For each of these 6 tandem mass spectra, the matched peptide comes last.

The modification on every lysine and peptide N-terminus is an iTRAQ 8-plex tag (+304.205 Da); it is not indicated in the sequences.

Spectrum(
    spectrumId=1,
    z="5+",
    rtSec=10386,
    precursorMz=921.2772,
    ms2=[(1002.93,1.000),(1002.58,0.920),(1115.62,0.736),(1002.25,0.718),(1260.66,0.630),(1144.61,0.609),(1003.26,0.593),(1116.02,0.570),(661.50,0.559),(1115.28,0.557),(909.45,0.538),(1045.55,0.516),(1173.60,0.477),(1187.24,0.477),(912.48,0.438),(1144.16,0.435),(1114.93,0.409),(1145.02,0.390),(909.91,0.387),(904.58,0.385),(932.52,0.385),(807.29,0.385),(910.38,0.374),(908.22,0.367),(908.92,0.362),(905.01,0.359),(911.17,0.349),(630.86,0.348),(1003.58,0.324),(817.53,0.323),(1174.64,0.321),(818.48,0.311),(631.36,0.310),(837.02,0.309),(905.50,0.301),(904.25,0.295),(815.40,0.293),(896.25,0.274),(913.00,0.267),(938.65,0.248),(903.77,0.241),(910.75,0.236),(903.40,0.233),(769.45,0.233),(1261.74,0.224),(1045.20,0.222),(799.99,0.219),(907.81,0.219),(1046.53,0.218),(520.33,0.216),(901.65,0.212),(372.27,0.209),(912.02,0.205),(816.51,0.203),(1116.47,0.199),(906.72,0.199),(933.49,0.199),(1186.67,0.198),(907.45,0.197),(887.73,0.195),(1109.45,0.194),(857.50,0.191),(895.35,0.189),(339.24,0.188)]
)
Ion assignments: 661.50 y3 +PIK, 938.65 y10^2, 1002.58 y20^3, 1045.20 y21^3 +Q, 1115.28 y23^3 +PL, 1144.16 y24^3 +S, 1186.67 y25^3 +Q, 769.45 b4, 1045.55 b6 +YL, 1173.60 b7 +Q, 1260.66 b8 +S, 799.99 b11^2 +PLQ, 932.52 b5 or y18^3, 1046.53 b6 13C, 1174.64 b7 13C, 1261.74 b8 13C
Ranked matches:
1. GYEDYLQSPLQPLMDNLESQTYEVFEKDPIK (confidence 0.90)
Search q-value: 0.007

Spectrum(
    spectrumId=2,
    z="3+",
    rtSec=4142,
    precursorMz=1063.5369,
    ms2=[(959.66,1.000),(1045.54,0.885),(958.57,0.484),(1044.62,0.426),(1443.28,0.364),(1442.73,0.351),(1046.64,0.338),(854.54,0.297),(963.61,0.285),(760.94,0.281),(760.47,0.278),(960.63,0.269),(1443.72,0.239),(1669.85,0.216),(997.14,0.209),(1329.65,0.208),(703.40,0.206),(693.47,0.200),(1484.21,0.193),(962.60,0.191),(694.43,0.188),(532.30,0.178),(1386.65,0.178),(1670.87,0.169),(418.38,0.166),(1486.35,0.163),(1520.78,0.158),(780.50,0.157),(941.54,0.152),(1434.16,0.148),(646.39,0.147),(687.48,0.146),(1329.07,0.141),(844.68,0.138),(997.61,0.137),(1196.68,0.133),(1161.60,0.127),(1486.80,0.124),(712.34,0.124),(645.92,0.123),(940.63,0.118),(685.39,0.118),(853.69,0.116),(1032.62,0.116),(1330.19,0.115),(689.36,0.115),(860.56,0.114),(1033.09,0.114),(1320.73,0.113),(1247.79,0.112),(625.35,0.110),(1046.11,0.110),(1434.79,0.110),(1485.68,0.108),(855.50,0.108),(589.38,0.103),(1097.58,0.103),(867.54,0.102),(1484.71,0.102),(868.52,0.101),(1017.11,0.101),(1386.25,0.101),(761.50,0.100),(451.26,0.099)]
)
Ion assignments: 451.26 y1 +K, 780.50 y5, 867.54 y6 +S, 1196.68 y9 +AEE, 1669.85 y14, 1329.07 y20^2, 1386.25 y21^2 +N, 418.38 b1 +L, 532.30 b2 +N, 645.92 b6^2, 760.47 b8^2 +ND, 997.14 b13^2, 1032.62 b14^2 +A, 1161.60 b16^2 +EE, 1670.87 y14 13C
Ranked matches:
1. LNPNKDNDGASEEAEESGSQGK (confidence 0.90)
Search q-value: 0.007
From protein: protein-serine/threonine phosphatase (Ppm1b, A0A0G2K7Q5)

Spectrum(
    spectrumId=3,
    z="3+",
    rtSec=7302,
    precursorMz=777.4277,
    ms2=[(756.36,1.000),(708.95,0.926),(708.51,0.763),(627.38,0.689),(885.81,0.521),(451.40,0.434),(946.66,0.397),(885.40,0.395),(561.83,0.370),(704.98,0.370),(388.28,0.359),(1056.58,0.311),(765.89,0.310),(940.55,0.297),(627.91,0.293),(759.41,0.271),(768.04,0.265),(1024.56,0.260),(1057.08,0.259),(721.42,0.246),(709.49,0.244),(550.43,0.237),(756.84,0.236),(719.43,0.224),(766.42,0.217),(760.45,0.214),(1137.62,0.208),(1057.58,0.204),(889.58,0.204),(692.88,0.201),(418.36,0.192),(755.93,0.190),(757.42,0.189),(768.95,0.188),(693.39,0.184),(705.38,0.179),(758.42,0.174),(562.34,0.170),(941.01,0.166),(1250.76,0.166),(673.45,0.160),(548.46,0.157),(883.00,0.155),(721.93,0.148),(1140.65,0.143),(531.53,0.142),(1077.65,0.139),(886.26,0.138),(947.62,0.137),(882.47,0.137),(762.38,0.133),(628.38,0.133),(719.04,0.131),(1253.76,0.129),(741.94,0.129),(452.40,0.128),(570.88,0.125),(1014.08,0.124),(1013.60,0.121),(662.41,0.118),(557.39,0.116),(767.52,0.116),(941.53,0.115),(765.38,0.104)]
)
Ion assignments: 451.40 y1 +K, 550.43 y2 +V, 388.28 y4^2 +PQ, 889.58 y5 +N, 946.66 y6 +G, 1077.65 y7 +M, 1140.65 b9, 570.88 b9^2, 1253.76 b10 +I, 627.38 b10^2, 692.88 b11^2 +M, 721.42 b12^2 +G, 719.43 b4-H2O, 561.83 b9-H2O^2, 947.62 y6 13C
Ranked matches:
1. FGDLSSASAIMGNPQVK (confidence 0.90)
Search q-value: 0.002
From protein: Hemoglobin subunit beta-2 (P11517)

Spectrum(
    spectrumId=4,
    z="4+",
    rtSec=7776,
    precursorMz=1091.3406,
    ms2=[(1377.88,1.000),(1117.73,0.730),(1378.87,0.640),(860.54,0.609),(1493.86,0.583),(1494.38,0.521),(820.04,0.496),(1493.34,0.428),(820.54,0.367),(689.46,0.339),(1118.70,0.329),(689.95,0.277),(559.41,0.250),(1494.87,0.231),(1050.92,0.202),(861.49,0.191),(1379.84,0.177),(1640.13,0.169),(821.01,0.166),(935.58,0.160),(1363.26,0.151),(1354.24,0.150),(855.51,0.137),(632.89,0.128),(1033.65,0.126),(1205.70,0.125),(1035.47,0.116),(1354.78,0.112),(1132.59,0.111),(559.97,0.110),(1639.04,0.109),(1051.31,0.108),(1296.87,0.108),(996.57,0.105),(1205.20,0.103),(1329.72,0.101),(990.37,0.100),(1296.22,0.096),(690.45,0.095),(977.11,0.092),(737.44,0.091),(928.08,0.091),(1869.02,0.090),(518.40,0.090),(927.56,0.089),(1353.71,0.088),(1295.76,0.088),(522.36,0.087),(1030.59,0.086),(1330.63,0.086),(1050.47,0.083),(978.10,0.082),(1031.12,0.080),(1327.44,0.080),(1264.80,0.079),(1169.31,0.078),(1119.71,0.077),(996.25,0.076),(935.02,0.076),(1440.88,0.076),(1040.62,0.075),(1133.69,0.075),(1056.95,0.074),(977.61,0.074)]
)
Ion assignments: 522.36 y2 +AK, 1117.73 y9, 559.41 y9^2, 1440.88 y12 +PLL, 1639.04 y14 +PT, 820.04 y14^2, 855.51 y15^2 +A, 927.56 y17^2 +GS, 977.11 y18^2 +V, 1295.76 y25^2, 1493.34 y29^2, 860.54 b6, 1264.80 b10, 1377.88 b11 +L, 689.46 b11^2, 1205.70 b22^2, 1327.44 b25^2 +VGS, 1353.71 b26-H2O^2, 861.49 b6 13C, 1118.70 y9 13C, 1378.87 b11 13C
Ranked matches:
1. ASPATQPPPLLPPSNPGPDATVVGSAPTPLLPPSATAAAK (confidence 0.90)
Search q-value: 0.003
From protein: KH domain-containing, RNA-binding, signal transduction-associated protein 1 (Khdrbs1, Q91V33)

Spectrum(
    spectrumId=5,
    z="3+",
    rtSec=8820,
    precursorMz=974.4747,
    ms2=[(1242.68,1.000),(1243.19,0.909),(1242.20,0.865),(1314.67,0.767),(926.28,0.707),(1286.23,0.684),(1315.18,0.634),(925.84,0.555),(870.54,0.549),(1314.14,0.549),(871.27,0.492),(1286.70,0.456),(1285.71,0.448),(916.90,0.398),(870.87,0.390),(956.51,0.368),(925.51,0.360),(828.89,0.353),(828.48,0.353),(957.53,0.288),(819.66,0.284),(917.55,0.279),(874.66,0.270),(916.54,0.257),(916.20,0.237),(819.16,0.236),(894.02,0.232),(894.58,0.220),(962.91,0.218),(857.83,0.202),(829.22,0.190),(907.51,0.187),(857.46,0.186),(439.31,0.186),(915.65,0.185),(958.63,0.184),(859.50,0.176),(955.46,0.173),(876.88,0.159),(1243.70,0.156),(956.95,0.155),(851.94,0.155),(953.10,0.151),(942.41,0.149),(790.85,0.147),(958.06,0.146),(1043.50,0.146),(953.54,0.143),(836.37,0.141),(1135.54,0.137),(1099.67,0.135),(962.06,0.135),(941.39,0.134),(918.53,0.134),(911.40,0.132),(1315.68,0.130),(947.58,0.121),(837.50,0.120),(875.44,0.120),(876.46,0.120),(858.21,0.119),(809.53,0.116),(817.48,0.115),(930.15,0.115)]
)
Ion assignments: 439.31 y4, 836.37 y7 +HM(+15.99)I, 907.51 y8 +A, 1135.54 y10 +DI, 1099.67 b8, 894.02 b14^2, 1043.50 b17^2 +DIA, 1242.20 b20^2 +HM(+15.99)I, 1285.71 b21^2 +S, 1314.14 b22^2 +G
Ranked matches:
1. GVEIEGPLSAQTNWDIAHM(+15.99)ISGFE (confidence 0.90)
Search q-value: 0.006
From protein: Proteasome subunit beta type-4 (Psmb4, P34067)

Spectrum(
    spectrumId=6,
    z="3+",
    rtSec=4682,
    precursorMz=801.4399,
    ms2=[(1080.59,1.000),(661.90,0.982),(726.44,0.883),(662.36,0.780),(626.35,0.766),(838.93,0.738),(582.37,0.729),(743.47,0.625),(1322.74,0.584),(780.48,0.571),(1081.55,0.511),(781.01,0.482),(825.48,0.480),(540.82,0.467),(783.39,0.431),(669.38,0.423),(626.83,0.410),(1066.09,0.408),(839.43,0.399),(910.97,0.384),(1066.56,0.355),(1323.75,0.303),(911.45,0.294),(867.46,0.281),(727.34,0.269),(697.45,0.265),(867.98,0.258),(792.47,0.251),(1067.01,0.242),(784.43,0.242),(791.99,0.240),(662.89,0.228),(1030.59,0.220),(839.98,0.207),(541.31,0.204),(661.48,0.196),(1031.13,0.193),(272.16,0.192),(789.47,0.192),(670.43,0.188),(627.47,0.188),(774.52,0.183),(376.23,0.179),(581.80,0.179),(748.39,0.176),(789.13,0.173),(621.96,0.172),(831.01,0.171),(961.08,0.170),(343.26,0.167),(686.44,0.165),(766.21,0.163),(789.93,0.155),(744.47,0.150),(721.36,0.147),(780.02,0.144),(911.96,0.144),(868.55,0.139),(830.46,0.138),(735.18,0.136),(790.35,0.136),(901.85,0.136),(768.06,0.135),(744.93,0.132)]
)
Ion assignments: 272.16 y2 +PR, 343.26 y3 +A, 582.37 y6 +PAA, 669.38 y7 +S, 726.44 y8 +G, 825.48 y9 +V, 1080.59 y12 +PSA, 540.82 y12^2, 376.23 b1 +A, 743.47 b5, 1322.74 b12, 661.90 b12^2, 789.47 b15^2 +PSA, 838.93 b16^2 +V, 867.46 b17^2 +G, 910.97 b18^2 +S, 1030.59 b21^2 +PAA, 1066.09 b22^2 +A, 744.93 b14-H2O^2, 780.48 b15-H2O^2, 670.43 y7 13C, 727.34 y8 13C, 744.47 b5 13C, 1081.55 y12 13C, 1323.75 b12 13C
Ranked matches:
1. APAAQPPATAAAPSAVGSPAAAPR (confidence 0.90)
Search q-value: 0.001

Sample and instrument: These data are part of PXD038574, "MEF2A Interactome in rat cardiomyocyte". Sample species: Rattus norvegicus. The protease used was trypsin. The spectra come from Orbitrap Fusion, and fragmentation was by CID. The fragment scans are low resolution (about ±0.5 m/z).